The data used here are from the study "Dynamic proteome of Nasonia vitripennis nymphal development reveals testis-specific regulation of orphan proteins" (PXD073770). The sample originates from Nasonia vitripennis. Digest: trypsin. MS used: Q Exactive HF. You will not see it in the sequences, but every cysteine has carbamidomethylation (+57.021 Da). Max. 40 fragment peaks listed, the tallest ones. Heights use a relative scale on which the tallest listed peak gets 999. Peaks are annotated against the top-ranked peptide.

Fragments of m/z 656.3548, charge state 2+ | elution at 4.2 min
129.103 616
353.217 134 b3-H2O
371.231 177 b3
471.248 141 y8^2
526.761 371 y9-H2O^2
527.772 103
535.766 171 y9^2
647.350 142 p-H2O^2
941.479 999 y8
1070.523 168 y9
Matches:
  KIEPTKESHSR (confidence 60%)